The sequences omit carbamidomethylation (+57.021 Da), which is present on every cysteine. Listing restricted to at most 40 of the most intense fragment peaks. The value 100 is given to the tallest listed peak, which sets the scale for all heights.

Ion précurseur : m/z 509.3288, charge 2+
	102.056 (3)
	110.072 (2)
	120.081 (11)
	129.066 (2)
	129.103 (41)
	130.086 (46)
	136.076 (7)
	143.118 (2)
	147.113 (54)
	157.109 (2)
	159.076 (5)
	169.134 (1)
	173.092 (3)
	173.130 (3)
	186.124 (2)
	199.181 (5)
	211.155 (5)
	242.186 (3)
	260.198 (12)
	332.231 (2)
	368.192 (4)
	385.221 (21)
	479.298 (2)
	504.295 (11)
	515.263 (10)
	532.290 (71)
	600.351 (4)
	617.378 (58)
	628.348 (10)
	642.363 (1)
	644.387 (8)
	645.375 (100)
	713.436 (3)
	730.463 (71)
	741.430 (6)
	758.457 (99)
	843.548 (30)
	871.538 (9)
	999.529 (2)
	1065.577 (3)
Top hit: RVEFILIK (0.99)
PTMs: none; Calculated mass: 1016.6383 Da; Error: +4.7 ppm; Explained intensity: 91%; Precursor neutral mass: 1016.643 Da; Order taken from the database: R1-E3
Fragment ions:
	102.056 (3) (imm E)
	110.072 (2) (?)
	120.081 (11) (imm F)
	129.066 (2) (?)
	129.103 (41) (y1-H2O)
	130.086 (46) (y1-NH3)
	136.076 (7) (?)
	143.118 (2) (?)
	147.113 (54) (y1)
	157.109 (2) (?)
	159.076 (5) (?)
	169.134 (1) (?)
	173.092 (3) (?)
	173.130 (3) (?)
	186.124 (2) (?)
	199.181 (5) (?)
	211.155 (5) (?)
	242.186 (3) (y2-H2O)
	260.198 (12) (y2)
	332.231 (2) (?)
	368.192 (4) (b3-NH3)
	385.221 (21) (b3)
	479.298 (2) (?)
	504.295 (11) (a4)
	515.263 (10) (b4-NH3)
	532.290 (71) (b4)
	600.351 (4) (?)
	617.378 (58) (a5)
	628.348 (10) (b5-NH3)
	642.363 (1) (?)
	644.387 (8) (?)
	645.375 (100) (b5)
	713.436 (3) (?)
	730.463 (71) (a6)
	741.430 (6) (b6-NH3)
	758.457 (99) (b6)
	843.548 (30) (a7)
	871.538 (9) (b7)
	999.529 (2) (?)
	1065.577 (3) (?)

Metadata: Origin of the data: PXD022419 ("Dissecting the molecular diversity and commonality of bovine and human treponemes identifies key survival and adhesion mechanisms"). Conditions of this sample: material: cell pellet. The peptides result from digestion with trypsin. For these measurements the instrument was Q Exactive.